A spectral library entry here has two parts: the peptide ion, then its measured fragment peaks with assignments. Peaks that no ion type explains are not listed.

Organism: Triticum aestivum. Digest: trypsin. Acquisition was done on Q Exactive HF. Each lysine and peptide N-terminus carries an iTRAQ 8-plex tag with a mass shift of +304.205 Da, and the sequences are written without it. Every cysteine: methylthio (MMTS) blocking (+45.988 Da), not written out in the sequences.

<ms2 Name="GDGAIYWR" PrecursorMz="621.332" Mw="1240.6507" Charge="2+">
<mz_array>112.087 136.075 158.092 159.091 175.119 305.208 344.171 362.232 477.257 507.234 524.257 534.279 605.315 718.399 765.403 880.430</mz_array>
<intensity_array>14 51 23 46 97 31 25 32 24 19 11 12 58 35 100 12</intensity_array>
<annotation>"immonium R-NH3" "immonium Y" "y1-NH3" "immonium W" "y1" "whole tag" "y2-NH3" "b1" "b2" "y3-NH3" "y3" "b3" "b4" "b5" "y6" "y7"</annotation>
</ms2>
Estimated confidence: confident, 99%

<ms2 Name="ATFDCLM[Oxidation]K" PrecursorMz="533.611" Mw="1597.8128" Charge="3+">
<mz_array>263.102 267.679 299.678 305.210 324.221 356.220 364.149 376.246 451.313 459.282 477.292 596.363 598.348 606.351 624.361 721.376 739.387 860.386 888.382</mz_array>
<intensity_array>13 19 6 24 6 5 9 69 71 24 38 5 45 6 14 6 100 11 52</intensity_array>
<annotation>"internal FD" "y2-CH4SO++" "y2++" "whole tag" "y3-CH4SO++" "y3++" "internal TFD" "b1" "y1" "b2-H2O" "b2" "a3" "y2" "b3-H2O" "b3" "b4-H2O" "b4" "a5" "b5"</annotation>
</ms2>
Estimated confidence: confident, 99%

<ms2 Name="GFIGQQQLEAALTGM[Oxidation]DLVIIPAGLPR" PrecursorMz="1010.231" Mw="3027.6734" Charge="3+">
<mz_array>175.118 186.087 226.118 243.133 255.145 257.123 272.171 320.090 339.203 362.230 421.140 442.278 509.300 593.339 610.365 622.383 679.404 723.450 807.464 836.534 907.523 935.513 935.608 1048.678 1063.579 1163.708 1176.657 1246.745 1303.763 1305.705 1306.701 1367.775 1376.736 1404.818 1447.774 1560.850</mz_array>
<intensity_array>6 7 5 9 15 7 16 11 6 5 11 7 19 7 100 37 13 40 25 52 4 25 27 15 30 10 10 6 8 10 11 7 13 13 15 6</intensity_array>
<annotation>"y1" "internal GQ" "internal PAG" "internal LE" "y2-NH3" "internal QQ" "y2" "internal GM[Oxidation]D" "internal IPAG" "b1" "internal TGM[Oxidation]D" "y4" "b2" "y6-NH3" "y6" "b3" "b4" "y7" "b5" "y8" "a6" "b6" "y9" "y10" "b7" "y11" "b8" "y12-CH4SO" "y13-CH4SO" "b9" "b9 isotope" "y13" "b10" "y14-CH4SO" "b11" "b12"</annotation>
</ms2>
Estimated confidence: confident, 99%

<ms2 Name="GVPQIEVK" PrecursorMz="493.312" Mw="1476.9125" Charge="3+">
<mz_array>101.071 102.055 198.123 215.138 226.118 243.133 305.210 339.202 362.231 433.305 451.315 461.299 468.244 550.383 658.415 661.414 679.425 686.410 792.509 799.494 903.542 928.536</mz_array>
<intensity_array>3 5 5 3 35 5 9 4 51 32 50 100 3 27 6 8 16 46 10 4 3 5</intensity_array>
<annotation>"immonium Q" "immonium E" "internal PQ-CO" "internal IE-CO" "internal PQ" "internal IE" "whole tag" "internal PQI" "b1" "a2" "y1" "b2" "internal PQIE" "y2" "a4" "y3-H2O" "y3" "b4" "y4" "b5" "y5-NH3" "b6"</annotation>
</ms2>
Estimated confidence: confident, 99%

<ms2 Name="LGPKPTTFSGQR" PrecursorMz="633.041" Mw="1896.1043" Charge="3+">
<mz_array>158.092 175.118 305.209 360.197 390.300 418.293 447.230 475.315 502.835 594.298 695.345 711.902 740.414 796.386 875.431 876.418 893.446</mz_array>
<intensity_array>9 45 25 6 11 54 8 31 20 12 17 21 32 8 8 8 100</intensity_array>
<annotation>"y1-NH3" "y1" "whole tag" "y3" "a1" "b1" "y4" "b2" "b4++" "y5" "y6" "y10++" "y11++" "y7" "y8-H2O" "y8-NH3" "y8"</annotation>
</ms2>
Estimated confidence: confident, 99%